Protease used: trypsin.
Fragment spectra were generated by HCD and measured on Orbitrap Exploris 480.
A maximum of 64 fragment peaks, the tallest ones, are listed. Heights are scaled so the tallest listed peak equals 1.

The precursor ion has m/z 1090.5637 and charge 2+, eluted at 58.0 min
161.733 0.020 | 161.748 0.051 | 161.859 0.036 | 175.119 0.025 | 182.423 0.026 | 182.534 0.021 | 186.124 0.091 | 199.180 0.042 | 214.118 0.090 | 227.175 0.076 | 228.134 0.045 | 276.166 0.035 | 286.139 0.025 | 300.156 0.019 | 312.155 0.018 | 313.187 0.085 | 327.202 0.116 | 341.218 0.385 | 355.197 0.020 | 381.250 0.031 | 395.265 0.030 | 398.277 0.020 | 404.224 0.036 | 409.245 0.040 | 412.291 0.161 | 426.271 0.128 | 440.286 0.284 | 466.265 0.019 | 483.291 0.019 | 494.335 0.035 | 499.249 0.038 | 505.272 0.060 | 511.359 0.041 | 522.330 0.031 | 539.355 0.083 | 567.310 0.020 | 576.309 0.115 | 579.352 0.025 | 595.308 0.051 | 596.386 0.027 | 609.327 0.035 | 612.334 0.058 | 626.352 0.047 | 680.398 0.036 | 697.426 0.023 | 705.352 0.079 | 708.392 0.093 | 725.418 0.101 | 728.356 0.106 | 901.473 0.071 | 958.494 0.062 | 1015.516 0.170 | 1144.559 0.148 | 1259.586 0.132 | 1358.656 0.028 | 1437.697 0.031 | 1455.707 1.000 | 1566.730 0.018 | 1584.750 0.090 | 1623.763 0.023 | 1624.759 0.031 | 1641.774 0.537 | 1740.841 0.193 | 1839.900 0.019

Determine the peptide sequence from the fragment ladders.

In neutral form, the 2+ precursor at m/z 1090.5637 has a mass of 2179.113 Da.

We read the y series from the C-terminus, starting from water plus a proton (19.018):
y1 175.119: +156.101 = R
y2 276.166: +101.047 = T
y3 404.224: +128.058 = Q
y4 505.272: +101.048 = T
y5 576.309: +71.037 = A
y6 705.352: +129.043 = E
y8 901.473: +196.121 = tentatively P + V, order unknown
y9 958.494: +57.021 = G
y10 1015.516: +57.022 = G
y11 1144.559: +129.043 = E
y12 1259.586: +115.027 = D
y13 1358.656: +99.070 = V
y14 1455.707: +97.051 = P
y15 1584.750: +129.043 = E
y16 1641.774: +57.024 = G
y17 1740.841: +99.067 = V
y18 1839.900: +99.059 = V
What is left from the last y ion to MH+: 340.22 = residues left unassigned

b-ion series, N-terminus onward, starting at 1.007 (a proton):
b2 227.175: +226.168 = possibly L/I + L/I
b3 341.218: +114.043 = N
b4 440.286: +99.068 = V
b5 539.355: +99.069 = V
b 725.418: +186.063 = tentatively W, or A + D, or E + G, order unknown

Partial sequence: <226.168>NVVGEPVDEGG<196.121>EATQTR.

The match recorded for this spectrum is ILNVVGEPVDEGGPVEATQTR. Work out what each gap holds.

226.168 = IL (calculated 226.168)
196.121 = PV (calculated 196.121)
Calculated mass 2179.112 Da; observed 2179.113 Da.

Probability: 0.99
Annotation: [(175.12, "y1"), (276.17, "y2"), (404.22, "y3"), (505.27, "y4"), (576.31, "y5"), (705.35, "y6"), (901.47, "y8"), (958.49, "y9"), (1015.52, "y10"), (1144.56, "y11"), (1259.59, "y12"), (1358.66, "y13"), (1455.71, "y14"), (728.36, "y14²⁺"), (1584.75, "y15"), (1641.77, "y16"), (1740.84, "y17"), (1839.90, "y18"), (227.18, "b2"), (341.22, "b3"), (440.29, "b4"), (539.36, "b5"), (725.42, "b7"), (1437.70, "y14-H2O"), (1566.73, "y15-H2O"), (1623.76, "y16-H2O"), (522.33, "b5-NH3"), (579.35, "b6-NH3"), (708.39, "b7-NH3"), (199.18, "a2"), (412.29, "a4"), (511.36, "a5"), (697.43, "a7"), (186.12, "internal NV-CO"), (214.12, "internal NV"), (228.13, "internal LN"), (286.14, "internal VGE"), (300.16, "internal VEA"), (312.16, "internal PVD"), (313.19, "internal NVV"), (327.20, "internal LNV"), (426.27, "internal LNVV"), (1624.76, "y16-H2O+i")]